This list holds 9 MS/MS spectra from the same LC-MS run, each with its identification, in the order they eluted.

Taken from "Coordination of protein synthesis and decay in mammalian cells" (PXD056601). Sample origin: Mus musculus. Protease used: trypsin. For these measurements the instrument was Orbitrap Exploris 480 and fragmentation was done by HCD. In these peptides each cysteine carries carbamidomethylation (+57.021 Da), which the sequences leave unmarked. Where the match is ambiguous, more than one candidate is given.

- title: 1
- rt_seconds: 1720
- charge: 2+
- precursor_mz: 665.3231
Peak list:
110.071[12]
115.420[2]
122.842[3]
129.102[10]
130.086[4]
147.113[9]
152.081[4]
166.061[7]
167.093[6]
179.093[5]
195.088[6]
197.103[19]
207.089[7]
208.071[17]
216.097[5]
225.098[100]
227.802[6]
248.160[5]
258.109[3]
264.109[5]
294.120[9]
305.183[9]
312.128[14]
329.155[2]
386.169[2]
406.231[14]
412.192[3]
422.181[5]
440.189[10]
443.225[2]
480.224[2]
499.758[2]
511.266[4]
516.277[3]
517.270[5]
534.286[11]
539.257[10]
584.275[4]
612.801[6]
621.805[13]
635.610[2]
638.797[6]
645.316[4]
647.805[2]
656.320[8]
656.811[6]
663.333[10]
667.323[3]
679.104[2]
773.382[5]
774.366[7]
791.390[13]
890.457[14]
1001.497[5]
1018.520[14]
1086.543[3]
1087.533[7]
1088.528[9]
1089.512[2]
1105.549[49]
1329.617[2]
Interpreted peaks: 110.071 [imm. H], 129.102 [y1-H2O+], 130.086 [y1-NH3+], 147.113 [y1+], 197.103 [a2+], 207.089 [b2-H2O+], 216.097 [int SQ], 225.098 [b2+], 248.160 [y2+], 258.109 [int QE], 294.120 [b3-H2O+], 305.183 [y3+], 312.128 [b3+], 386.169 [int QEQ], 406.231 [y4+], 412.192 [a4+], 422.181 [b4-H2O+], 440.189 [b4+], 443.225 [int SQVQ], 511.266 [a5+], 516.277 [y5-H2O+], 517.270 [y5-NH3+], 534.286 [y5+], 539.257 [b5+], 612.801 [y11-H2O++], 621.805 [y11++], 645.316 [y6-H2O+], 656.320 [prec-H2O++], 656.811 [prec-NH3++], 663.333 [y6+], 667.323 [b6+], 773.382 [y7-H2O+], 774.366 [y7-NH3+], 791.390 [y7+], 890.457 [y8+], 1001.497 [y9-NH3+], 1018.520 [y9+], 1087.533 [y10-H2O+], 1088.528 [y10-NH3+], 1105.549 [y10+]
Call: SHSQVQEQTGTK (almost certain)

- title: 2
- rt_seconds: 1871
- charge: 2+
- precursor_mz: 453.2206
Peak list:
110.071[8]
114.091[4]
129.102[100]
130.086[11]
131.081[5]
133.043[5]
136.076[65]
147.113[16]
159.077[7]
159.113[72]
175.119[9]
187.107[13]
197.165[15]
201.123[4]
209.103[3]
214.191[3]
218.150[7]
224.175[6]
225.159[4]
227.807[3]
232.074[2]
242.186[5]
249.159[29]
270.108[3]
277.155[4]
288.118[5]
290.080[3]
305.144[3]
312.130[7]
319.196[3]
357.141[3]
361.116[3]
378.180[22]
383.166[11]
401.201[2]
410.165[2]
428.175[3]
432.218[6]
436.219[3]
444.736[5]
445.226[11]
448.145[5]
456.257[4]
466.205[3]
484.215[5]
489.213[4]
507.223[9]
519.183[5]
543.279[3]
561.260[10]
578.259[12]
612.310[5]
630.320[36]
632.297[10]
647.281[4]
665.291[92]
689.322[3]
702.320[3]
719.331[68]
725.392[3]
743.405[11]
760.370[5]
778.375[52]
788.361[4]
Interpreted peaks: 159.113 [a2+], 175.119 [y1+], 187.107 [b2+], 270.108 [int SAE-H2O], 288.118 [int SAE], 432.218 [y3+], 561.260 [y4+], 632.297 [y5+], 719.331 [y6+]
Call: SVSAEQER (almost certain)

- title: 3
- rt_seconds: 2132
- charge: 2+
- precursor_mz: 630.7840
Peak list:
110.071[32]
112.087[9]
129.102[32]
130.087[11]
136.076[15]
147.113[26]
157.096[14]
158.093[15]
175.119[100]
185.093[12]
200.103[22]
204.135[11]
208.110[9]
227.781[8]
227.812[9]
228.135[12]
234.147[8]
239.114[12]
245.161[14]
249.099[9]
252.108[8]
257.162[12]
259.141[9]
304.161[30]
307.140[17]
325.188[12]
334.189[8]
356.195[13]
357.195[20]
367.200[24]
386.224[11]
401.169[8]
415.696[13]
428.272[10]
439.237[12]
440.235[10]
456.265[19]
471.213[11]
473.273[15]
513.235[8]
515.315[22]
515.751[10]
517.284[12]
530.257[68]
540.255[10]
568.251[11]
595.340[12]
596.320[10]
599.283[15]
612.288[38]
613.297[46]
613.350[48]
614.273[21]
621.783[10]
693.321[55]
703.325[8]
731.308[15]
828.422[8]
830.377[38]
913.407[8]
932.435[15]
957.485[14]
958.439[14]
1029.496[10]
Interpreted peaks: 110.071 [imm. H], 112.087 [imm. R-NH3], 136.076 [imm. Y], 158.093 [y1-NH3+], 175.119 [y1+], 304.161 [y2+], 415.696 [y6++], 471.213 [y7-NH3++], 513.235 [y4-NH3+], 530.257 [y4+], 540.255 [a6+], 568.251 [b6+], 621.783 [prec-H2O++], 693.321 [y5+], 731.308 [b7+], 830.377 [y6+], 958.439 [y7+]
Call: GSGTQHYPEER (almost certain)

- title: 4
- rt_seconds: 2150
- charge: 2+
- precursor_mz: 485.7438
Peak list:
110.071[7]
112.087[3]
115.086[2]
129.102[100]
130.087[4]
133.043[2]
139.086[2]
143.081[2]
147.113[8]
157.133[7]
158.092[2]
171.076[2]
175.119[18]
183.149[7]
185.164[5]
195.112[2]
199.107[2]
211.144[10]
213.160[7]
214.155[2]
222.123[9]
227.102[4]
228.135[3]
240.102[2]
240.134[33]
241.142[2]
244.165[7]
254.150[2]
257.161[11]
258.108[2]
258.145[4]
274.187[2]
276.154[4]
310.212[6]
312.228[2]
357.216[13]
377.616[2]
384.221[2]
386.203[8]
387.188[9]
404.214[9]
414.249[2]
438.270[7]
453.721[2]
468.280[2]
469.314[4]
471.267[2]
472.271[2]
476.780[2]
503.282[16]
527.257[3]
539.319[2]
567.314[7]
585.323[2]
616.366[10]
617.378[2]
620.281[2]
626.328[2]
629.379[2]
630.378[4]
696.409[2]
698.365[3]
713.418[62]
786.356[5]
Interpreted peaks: 110.071 [imm. H], 129.102 [y1-H2O+], 130.087 [y1-NH3+], 133.043 [imm. C(cam)], 147.113 [y1+], 157.133 [a2+], 257.161 [y3-H2O+], 258.145 [y3-NH3+], 527.257 [y5+], 626.328 [y6+], 786.356 [y7+]
Call: AICVHDGAK (highly likely)
Probably co-isolated: EKPLVQEK, 2+, precursor 485.78. Ions: 276.154 [y2+], 404.214 [y3+], 468.280 [b4+], 503.282 [y4+], 616.366 [y5+], 713.418 [y6+]

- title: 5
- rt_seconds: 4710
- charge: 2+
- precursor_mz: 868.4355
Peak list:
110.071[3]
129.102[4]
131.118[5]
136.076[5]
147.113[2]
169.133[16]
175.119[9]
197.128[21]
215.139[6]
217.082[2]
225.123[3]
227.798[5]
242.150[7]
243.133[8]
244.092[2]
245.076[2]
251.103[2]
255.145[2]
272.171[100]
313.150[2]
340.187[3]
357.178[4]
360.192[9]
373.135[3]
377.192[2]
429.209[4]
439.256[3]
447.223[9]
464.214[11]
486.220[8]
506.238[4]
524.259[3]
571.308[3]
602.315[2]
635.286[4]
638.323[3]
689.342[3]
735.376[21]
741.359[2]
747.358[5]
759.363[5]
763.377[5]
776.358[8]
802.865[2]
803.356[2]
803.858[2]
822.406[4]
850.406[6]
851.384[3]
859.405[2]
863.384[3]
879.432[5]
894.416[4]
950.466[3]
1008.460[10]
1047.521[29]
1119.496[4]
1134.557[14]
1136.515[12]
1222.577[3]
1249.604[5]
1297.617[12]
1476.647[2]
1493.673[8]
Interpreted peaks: 136.076 [imm. Y], 169.133 [int PV-CO], 175.119 [y1+], 197.128 [int PV], 215.139 [a2+], 225.123 [b2-H2O+], 243.133 [b2+], 251.103 [int YS], 255.145 [y2-NH3+], 272.171 [y2+], 313.150 [int SPAG], 340.187 [b3+], 360.192 [int PVY], 439.256 [b4+], 447.223 [int PVYS], 464.214 [int PPPGD], 524.259 [y11++], 602.315 [b5+], 638.323 [y6+], 689.342 [b6+], 735.376 [y7+], 747.358 [y15++], 822.406 [y8+], 879.432 [y9+], 950.466 [y10+], 1047.521 [y11+], 1134.557 [y12+], 1297.617 [y13+]
Call: LEPVYSPAGSPPPGDPR (almost certain)
Probably co-isolated: LQDEIQNMKEEMAR, 2+, precursor 867.91. Ions: 242.150 [b2+], 357.178 [b3+], 486.220 [b4+], 506.238 [y4+], 763.377 [y6+], 894.416 [y7+], 1008.460 [y8+], 1136.515 [y9+], 1249.604 [y10+], 1493.673 [y12+]

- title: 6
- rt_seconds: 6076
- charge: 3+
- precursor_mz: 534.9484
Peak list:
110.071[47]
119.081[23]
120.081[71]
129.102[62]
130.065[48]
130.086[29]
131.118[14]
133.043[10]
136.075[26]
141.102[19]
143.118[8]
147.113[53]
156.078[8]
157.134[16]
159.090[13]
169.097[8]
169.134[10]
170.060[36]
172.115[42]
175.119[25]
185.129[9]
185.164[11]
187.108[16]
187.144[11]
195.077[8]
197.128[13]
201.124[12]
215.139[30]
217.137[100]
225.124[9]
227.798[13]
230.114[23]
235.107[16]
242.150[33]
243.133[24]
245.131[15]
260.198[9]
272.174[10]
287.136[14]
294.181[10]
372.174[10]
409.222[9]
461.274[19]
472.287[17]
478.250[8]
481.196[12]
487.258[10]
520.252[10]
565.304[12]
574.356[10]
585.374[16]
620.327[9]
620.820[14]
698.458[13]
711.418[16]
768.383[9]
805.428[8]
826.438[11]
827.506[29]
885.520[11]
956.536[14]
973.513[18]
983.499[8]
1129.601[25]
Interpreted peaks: 110.071 [imm. H], 120.081 [imm. F], 129.102 [y1-H2O+], 130.086 [y1-NH3+], 147.113 [y1+], 217.137 [a2+], 245.131 [b2+], 260.198 [y2+], 287.136 [int TQG], 461.274 [y4+], 478.250 [y8-H2O++], 487.258 [y8++], 565.304 [y10++], 574.356 [y5+], 620.327 [y11-H2O++], 620.820 [y11-NH3++], 711.418 [y6+], 826.438 [y7+], 973.513 [y8+], 1129.601 [y10+]
Call: MLTQGVFDHLSNLK (almost certain)

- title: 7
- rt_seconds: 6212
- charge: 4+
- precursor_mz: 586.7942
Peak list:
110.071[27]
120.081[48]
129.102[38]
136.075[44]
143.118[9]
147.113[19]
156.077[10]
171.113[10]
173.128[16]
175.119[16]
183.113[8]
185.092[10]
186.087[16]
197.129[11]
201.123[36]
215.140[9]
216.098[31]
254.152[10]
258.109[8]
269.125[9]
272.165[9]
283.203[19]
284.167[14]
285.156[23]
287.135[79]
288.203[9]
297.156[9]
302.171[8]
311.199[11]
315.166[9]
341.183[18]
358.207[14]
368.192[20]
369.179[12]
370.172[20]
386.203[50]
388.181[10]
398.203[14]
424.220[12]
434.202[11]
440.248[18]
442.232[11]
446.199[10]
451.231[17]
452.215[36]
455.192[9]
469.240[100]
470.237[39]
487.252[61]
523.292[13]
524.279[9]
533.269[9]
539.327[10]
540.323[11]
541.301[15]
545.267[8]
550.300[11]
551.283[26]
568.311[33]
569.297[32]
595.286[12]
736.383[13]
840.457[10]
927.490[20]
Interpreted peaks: 110.071 [imm. H], 120.081 [imm. F], 129.102 [y1-H2O+], 136.075 [imm. Y], 147.113 [y1+], 269.125 [b4+], 284.167 [y2+], 539.327 [y5+], 595.286 [b8-H2O+], 736.383 [y14++], 840.457 [y8+], 927.490 [y9+]
Call: GGPGSAVSPYPSFNVSSDVAALHK (highly likely)

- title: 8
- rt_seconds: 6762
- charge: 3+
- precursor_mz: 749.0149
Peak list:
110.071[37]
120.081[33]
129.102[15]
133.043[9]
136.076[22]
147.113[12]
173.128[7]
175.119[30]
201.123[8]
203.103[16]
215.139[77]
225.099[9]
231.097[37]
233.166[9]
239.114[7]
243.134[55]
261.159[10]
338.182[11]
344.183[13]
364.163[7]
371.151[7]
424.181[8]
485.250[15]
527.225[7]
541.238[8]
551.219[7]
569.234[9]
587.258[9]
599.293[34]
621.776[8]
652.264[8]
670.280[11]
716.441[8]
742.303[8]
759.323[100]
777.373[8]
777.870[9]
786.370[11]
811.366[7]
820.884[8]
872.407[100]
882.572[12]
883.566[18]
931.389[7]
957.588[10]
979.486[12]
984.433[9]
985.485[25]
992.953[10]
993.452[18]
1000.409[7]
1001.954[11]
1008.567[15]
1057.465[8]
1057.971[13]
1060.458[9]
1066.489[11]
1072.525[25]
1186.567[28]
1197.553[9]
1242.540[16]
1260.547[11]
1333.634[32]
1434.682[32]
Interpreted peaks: 110.071 [imm. H], 120.081 [imm. F], 133.043 [imm. C(cam)], 136.076 [imm. Y], 173.128 [int SL-CO], 175.119 [y1+], 201.123 [int SL], 215.139 [a2+], 225.099 [int SH], 239.114 [int HT], 243.134 [b2+], 338.182 [y2+], 344.183 [a3+], 485.250 [y3+], 599.293 [y4+], 621.776 [b11-H2O++], 742.303 [y5-NH3+], 759.323 [y5+], 777.373 [y12-H2O++], 777.870 [y12-H2O++ iso1], 786.370 [y12++], 820.884 [y13-H2O++], 872.407 [y6+], 985.485 [y7+], 992.953 [y16-H2O++], 993.452 [y16-NH3++], 1001.954 [y16++], 1057.465 [y17-H2O++], 1057.971 [y17-NH3++], 1072.525 [y8+], 1186.567 [y9+], 1242.540 [b11-H2O+], 1260.547 [b11+], 1333.634 [y10+], 1434.682 [y11+]
Call: IEENTSHTFNSLLCNFYR (almost certain)

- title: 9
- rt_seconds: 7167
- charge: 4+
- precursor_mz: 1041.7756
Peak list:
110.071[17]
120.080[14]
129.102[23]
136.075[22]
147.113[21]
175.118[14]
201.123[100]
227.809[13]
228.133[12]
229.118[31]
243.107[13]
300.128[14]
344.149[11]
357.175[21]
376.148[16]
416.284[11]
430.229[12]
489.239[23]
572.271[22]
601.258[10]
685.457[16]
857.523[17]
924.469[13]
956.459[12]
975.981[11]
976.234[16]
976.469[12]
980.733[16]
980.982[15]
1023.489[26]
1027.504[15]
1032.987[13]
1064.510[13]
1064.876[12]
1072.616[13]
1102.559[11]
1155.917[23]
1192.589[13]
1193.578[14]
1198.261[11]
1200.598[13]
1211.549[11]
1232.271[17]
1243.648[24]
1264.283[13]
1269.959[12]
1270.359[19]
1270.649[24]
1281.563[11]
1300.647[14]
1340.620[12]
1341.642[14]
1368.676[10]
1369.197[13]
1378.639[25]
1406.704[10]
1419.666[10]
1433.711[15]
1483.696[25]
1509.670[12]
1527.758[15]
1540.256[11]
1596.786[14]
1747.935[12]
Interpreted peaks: 110.071 [imm. H], 120.080 [imm. F], 129.102 [y1-H2O+], 147.113 [y1+], 201.123 [a2+], 228.133 [int GLG], 229.118 [b2+], 357.175 [b3+], 416.284 [y4+], 572.271 [b5+], 685.457 [y7+], 857.523 [y9+], 1072.616 [y11+], 1193.578 [b32+++], 1198.261 [y33+++], 1243.648 [y24++], 1269.959 [y35+++], 1368.676 [y26++], 1747.935 [y17+]
Call: DIQNTQCLLNVEHLSASCPHVTLQFADSKGDVGLGLVK (highly likely)